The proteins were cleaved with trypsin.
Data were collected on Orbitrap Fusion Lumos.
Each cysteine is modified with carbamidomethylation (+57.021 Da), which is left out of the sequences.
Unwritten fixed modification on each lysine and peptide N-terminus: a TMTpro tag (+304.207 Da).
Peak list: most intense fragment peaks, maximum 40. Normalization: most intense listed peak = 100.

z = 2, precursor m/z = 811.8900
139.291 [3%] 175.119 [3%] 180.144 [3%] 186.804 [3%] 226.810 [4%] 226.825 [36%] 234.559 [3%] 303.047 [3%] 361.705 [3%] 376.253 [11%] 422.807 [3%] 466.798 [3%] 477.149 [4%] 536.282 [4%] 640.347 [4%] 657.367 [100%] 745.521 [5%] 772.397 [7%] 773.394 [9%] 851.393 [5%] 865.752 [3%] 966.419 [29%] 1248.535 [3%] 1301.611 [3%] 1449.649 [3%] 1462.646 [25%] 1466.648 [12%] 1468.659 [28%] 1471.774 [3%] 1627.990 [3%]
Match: ACAEDDPQLSGR (0.90)
Mods: only the fixed ones
Molecular formula: C59[13C]7H108N18[15N]2O25S
Calculated mass: 1621.7691 Da
Precursor error: -2.2 ppm
Share of listed intensity explained: 50%
Observed mass: 1621.765 Da
Stretches of unproven order: A3-D5, P7-G11
Ion assignments:
y1 175.119
b1 376.253
b2 536.282
y6-NH3 640.347
y6 657.367
y7 772.397
b5 851.393
b6 966.419